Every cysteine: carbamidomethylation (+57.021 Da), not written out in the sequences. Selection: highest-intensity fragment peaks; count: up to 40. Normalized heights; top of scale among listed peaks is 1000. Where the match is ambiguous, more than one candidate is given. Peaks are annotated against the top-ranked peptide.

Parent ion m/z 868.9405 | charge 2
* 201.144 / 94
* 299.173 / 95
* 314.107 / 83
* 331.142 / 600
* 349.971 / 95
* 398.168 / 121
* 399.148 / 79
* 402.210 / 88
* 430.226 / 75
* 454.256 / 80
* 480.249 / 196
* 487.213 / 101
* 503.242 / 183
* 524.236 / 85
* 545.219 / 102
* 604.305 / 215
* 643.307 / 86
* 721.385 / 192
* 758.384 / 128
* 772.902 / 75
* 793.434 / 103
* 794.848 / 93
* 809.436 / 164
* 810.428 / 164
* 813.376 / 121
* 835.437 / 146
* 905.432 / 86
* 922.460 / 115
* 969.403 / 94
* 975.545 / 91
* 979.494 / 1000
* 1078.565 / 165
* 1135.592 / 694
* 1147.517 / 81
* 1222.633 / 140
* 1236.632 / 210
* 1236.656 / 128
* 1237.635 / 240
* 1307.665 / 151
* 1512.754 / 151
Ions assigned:
y4	480.249
y6	721.385
y7	835.437
y8	922.460
y9	979.494
y10	1078.565
y11	1135.592
y12	1236.632
y13	1307.665
b3	331.142
b8	758.384
y8-NH3	905.432
y12 iso1	1237.635
Peptide call: MAQVATGVGSNQITFGR - 0.99
Mods: none | Molecular formula: C73H121N23O24S | Calculated monoisotopic mass: 1735.8676 Da | Precursor mass error: -0.6 ppm | Cleavages seen: 10 of 16 | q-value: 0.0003

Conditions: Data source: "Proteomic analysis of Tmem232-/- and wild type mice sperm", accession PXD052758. The sample was taken from Mus musculus. Recorded for this sample: material: sperm from caudal epididymis; time: 8 weeks old; multiplexed genotypes: Tmem232 knockout and wild type. Digestion enzyme: trypsin. Instrument for these spectra: timsTOF Pro. Peaks come from MaxQuant's processed lists, in which most multiply charged fragments are given as 1+.